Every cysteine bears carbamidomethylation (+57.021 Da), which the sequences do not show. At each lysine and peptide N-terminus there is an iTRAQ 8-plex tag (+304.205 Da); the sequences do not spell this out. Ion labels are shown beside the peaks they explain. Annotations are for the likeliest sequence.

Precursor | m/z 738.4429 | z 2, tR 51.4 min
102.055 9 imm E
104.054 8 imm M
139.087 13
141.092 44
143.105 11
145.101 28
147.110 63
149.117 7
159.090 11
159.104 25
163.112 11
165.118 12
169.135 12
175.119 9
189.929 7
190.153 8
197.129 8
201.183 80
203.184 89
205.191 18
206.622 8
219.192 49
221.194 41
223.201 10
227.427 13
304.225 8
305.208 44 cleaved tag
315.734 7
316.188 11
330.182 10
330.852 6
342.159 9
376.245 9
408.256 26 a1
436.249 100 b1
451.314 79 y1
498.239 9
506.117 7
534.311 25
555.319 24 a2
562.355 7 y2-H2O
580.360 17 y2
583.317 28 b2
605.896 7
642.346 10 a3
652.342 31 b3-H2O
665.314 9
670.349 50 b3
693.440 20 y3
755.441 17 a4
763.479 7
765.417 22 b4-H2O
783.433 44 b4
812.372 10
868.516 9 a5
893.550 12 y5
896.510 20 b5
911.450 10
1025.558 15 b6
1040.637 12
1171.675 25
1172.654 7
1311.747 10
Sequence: MFSLIEK
Conf.: very strong
Precursor error: +2.3 ppm
Intensity explained: 43%
Backbone bonds with an ion: 6 of 6
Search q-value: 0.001
Observed mass: 1474.871 Da

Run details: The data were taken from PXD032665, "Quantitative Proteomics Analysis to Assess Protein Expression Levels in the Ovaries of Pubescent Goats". Species sampled: Capra hircus. Conditions of this sample: strain: Anhui white goat; material: ovary; itraq mix: prepubertal and pubertal ovaries. The digestion used trypsin. Which instrument? Q Exactive HF.